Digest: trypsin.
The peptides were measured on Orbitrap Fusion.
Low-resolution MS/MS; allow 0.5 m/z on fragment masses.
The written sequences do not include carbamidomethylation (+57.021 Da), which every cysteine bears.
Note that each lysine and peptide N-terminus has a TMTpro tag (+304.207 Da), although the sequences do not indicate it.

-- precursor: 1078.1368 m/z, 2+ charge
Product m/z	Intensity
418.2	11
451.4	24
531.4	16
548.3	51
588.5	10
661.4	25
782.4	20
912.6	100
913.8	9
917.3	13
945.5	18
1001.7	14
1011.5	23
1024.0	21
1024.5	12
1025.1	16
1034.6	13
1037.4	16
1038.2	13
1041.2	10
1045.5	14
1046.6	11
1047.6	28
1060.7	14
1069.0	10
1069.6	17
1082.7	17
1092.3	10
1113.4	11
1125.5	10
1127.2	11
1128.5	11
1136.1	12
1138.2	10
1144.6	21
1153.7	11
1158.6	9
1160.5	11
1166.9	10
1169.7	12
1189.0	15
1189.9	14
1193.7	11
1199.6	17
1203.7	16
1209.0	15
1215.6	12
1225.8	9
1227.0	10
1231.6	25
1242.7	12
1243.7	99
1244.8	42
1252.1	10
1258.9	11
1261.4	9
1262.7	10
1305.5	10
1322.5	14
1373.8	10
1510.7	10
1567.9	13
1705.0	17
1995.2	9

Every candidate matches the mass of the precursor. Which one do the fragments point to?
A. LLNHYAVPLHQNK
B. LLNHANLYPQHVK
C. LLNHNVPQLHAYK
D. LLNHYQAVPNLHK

D, namely LLNHYQAVPNLHK. Matches among the b and y ions: 8 for A, 10 for B, 9 for C and 15 for D.

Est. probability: 0.99
What each peak is:
| m/z | ion |
|---|---|
| 418.2 | b1+ |
| 451.4 | y1+ |
| 531.4 | b2+ |
| 588.5 | y2+ |
| 782.4 | b4+ |
| 912.6 | y5+ |
| 913.8 | y5+ 13C |
| 945.5 | b5+ |
| 1011.5 | y6+ |
| 1069.0 | parent-H2O++ |
| 1082.7 | y7+ |
| 1144.6 | b7+ |
| 1193.7 | y8-NH3+ |
| 1243.7 | b8+ |
| 1244.8 | b8+ 13C |
| 1373.8 | y9+ |
| 1510.7 | y10+ |
| 1567.9 | b11+ |
| 1705.0 | b12+ |